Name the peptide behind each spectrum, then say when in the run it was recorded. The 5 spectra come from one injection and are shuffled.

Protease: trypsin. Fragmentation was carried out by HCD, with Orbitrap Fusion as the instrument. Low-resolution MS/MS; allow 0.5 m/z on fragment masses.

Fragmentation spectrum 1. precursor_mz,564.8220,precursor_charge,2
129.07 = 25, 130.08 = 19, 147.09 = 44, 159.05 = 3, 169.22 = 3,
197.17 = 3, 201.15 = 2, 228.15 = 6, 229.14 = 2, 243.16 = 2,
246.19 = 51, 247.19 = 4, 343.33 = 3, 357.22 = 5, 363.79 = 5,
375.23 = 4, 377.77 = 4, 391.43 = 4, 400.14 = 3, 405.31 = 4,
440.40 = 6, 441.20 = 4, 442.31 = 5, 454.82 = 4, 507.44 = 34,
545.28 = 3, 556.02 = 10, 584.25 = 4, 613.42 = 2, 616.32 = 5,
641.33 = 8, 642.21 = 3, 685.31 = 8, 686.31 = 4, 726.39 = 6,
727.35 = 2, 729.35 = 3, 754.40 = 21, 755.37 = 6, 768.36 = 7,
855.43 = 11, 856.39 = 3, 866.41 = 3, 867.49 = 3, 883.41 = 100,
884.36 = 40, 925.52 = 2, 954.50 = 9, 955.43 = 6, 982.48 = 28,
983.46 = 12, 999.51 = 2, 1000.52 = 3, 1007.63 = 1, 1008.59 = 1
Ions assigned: 147.09 y(1) +K, 246.19 y(2) +V, 375.23 y(3) +E, 545.28 y(5) +GL, 616.32 y(6) +A, 729.35 y(7) +I, 507.44 y(10)^2+ +AGR, 400.14 b(4), 584.25 b(6) +IA, 641.33 b(7) +G, 754.40 b(8) +L, 883.41 b(9) +E, 982.48 b(10) +V, 129.07 y(1)-H2O, 228.15 y(2)-H2O, 357.22 y(3)-H2O, 925.52 y(9)-NH3, 866.41 b(9)-NH3, 159.05 a(2), 613.42 a(7), 726.39 a(8), 855.43 a(9), 954.50 a(10), 556.02 prec-H2O^2+, 642.21 b(7) isotope, 755.37 b(8) isotope, 884.36 b(9) isotope, 983.46 b(10) isotope
Possible peptides:
- DAGRIAGLEVK 99%
Eluted at 26.6 min

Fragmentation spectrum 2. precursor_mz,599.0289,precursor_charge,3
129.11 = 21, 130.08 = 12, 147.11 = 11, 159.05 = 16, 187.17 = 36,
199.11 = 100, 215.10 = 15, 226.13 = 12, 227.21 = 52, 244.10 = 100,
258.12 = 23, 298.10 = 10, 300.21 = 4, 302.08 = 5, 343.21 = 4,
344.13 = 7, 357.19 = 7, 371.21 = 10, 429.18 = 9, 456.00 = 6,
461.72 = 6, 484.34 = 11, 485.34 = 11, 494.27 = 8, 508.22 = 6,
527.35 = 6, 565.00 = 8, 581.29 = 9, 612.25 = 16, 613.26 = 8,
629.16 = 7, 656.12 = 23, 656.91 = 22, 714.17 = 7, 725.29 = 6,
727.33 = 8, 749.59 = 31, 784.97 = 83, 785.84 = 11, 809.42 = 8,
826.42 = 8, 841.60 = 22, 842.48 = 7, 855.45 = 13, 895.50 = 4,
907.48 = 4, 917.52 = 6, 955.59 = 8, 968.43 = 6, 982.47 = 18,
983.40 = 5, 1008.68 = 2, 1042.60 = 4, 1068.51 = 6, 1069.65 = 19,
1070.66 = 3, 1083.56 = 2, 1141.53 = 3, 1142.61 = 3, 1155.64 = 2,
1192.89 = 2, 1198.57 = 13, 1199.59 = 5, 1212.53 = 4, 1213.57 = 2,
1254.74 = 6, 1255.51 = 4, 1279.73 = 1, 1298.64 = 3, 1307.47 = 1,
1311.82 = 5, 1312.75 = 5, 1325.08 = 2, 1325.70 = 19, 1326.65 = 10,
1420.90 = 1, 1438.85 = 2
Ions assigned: 147.11 y(1) +K, 244.10 y(2) +P, 357.19 y(3) +I, 527.35 y(5) +LG, 727.33 y(7) +AE, 855.45 y(8) +K, 968.43 y(9) +L, 1069.65 y(10) +T, 1198.57 y(11) +E, 1311.82 y(12) +L, 749.59 y(13)^2+ +W, 784.97 y(14)^2+ +A, 841.60 y(15)^2+ +L, 227.21 b(2) +LL, 298.10 b(3) +A, 484.34 b(4) +W, 1068.51 b(9), 1438.85 b(13), 129.11 y(1)-H2O, 226.13 y(2)-H2O, 809.42 b(7)-H2O, 461.72 b(8)-H2O^2+, 199.11 a(2), 656.12 y(6) or y(12)^2+, 159.05 imm W, 1070.66 y(10) isotope, 1199.59 y(11) isotope
Possible peptides:
- LLAWLETLKAELGIPK 99%
Eluted at 105.0 min

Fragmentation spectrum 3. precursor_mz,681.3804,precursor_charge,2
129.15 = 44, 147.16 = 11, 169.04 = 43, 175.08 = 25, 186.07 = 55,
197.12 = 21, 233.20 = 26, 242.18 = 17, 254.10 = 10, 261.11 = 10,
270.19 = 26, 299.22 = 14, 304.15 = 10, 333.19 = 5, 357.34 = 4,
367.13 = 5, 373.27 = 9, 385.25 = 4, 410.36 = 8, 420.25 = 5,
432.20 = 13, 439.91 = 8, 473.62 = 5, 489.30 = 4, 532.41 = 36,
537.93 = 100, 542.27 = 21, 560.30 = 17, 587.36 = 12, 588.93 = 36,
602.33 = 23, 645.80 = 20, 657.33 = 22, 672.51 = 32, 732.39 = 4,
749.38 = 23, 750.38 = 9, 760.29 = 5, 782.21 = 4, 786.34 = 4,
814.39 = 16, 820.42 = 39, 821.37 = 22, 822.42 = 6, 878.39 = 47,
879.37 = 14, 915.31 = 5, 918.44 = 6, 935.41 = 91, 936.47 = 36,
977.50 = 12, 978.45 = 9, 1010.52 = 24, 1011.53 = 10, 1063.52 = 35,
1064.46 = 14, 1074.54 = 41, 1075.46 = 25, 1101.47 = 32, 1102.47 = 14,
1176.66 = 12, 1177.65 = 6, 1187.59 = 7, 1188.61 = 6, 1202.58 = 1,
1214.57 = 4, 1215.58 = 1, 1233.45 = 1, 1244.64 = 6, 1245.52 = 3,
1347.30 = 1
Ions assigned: 175.08 y(1) +R, 304.15 y(2) +E, 432.20 y(3) +K, 602.33 y(5) +GI, 749.38 y(6) +F, 820.42 y(7) +A, 935.41 y(8) +D, 1063.52 y(9) +K, 532.41 y(9)^2+, 1176.66 y(10) +L, 588.93 y(10)^2+, 645.80 y(11)^2+ +N, 186.07 b(2) +AN, 299.22 b(3) +L, 542.27 b(5) +KD, 760.29 b(7) +AF, 1187.59 b(11), 918.44 y(8)-NH3, 169.04 b(2)-NH3, 672.51 prec-H2O^2+, 750.38 y(6) isotope, 821.37 y(7) isotope, 936.47 y(8) isotope, 1064.46 y(9) isotope, 1177.65 y(10) isotope, 1188.61 b(11) isotope
Possible peptides:
- ANLKDAFGIKER 99%
Eluted at 24.3 min

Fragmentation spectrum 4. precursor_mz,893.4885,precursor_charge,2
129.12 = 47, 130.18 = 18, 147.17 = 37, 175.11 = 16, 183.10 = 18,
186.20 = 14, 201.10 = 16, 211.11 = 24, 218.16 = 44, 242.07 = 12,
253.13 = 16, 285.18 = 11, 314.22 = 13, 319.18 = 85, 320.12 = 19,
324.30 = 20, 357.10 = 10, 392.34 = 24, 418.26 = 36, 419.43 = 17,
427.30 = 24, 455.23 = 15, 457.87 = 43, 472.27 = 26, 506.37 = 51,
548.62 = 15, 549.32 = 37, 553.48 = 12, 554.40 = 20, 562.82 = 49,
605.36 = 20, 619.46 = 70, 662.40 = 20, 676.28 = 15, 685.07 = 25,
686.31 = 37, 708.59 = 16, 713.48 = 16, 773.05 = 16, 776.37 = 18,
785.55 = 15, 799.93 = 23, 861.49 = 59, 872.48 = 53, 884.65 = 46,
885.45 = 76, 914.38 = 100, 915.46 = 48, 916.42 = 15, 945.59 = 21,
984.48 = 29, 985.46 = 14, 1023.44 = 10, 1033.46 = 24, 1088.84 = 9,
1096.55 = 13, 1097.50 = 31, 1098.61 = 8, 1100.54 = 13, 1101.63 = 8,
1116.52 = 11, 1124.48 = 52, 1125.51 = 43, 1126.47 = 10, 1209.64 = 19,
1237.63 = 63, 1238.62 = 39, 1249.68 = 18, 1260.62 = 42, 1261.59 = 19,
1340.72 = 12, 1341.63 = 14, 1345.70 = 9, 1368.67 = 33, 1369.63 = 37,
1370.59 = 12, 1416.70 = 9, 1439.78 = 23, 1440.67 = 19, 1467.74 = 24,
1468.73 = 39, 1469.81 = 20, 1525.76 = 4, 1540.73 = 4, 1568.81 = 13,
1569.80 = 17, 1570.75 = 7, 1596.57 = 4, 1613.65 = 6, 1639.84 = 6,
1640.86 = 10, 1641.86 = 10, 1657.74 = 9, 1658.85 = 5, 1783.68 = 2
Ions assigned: 147.17 y(1) +K, 218.16 y(2) +A, 319.18 y(3) +T, 418.26 y(4) +V, 549.32 y(5) +M, 662.40 y(6) +I, 872.48 y(8) +PI, 1100.54 y(10) +PM, 357.10 b(3) +LRS, 686.31 b(6) +QSN, 914.38 b(8) +PM, 457.87 b(8)^2+, 506.37 b(9)^2+ +P, 1124.48 b(10) +I, 562.82 b(10)^2+, 1237.63 b(11) +I, 619.46 b(11)^2+, 1368.67 b(12) +M, 1467.74 b(13) +V, 1568.81 b(14) +T, 1639.84 b(15) +A, 129.12 y(1)-H2O, 201.10 y(2)-NH3, 253.13 b(2)-NH3, 242.07 a(2), 1096.55 a(10), 1209.64 a(11), 1340.72 a(12), 1439.78 a(13), 1540.73 a(14), 884.65 prec-H2O^2+, 885.45 prec-NH3^2+, 915.46 b(8) isotope, 1101.63 y(10) isotope, 1125.51 b(10) isotope, 1238.62 b(11) isotope
Possible peptides:
- LRSQSNPMPIIMVTAK 99%
Eluted at 43.9 min

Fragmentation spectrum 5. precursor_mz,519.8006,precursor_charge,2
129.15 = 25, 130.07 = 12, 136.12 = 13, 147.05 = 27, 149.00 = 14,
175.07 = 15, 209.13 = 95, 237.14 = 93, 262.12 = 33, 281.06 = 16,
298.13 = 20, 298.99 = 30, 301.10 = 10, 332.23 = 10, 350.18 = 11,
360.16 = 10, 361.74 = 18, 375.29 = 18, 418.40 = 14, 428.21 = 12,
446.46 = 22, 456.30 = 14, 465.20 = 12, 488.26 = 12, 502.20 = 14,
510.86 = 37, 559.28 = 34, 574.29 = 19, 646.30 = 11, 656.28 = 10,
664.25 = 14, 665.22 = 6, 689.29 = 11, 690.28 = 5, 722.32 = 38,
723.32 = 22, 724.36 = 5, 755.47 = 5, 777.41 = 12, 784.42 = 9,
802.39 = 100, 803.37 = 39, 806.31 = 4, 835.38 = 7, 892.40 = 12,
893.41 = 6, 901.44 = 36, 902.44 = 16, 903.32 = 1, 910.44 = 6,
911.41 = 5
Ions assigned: 147.05 y(1) +K, 262.12 y(2) +D, 375.29 y(3) +I, 574.29 y(5) +KA, 689.29 y(6) +D, 802.39 y(7) +I, 901.44 y(8) +V, 237.14 b(2) +HV, 350.18 b(3) +I, 465.20 b(4) +D, 664.25 b(6) +KA, 777.41 b(7) +I, 892.40 b(8) +D, 428.21 y(4)-H2O, 784.42 y(7)-H2O, 332.23 b(3)-H2O, 646.30 b(6)-H2O, 209.13 a(2), 510.86 prec-H2O^2+, 665.22 b(6) isotope, 690.28 y(6) isotope, 803.37 y(7) isotope, 893.41 b(8) isotope, 902.44 y(8) isotope
Possible peptides:
- HVIDKAIDK 99%
Eluted at 15.1 min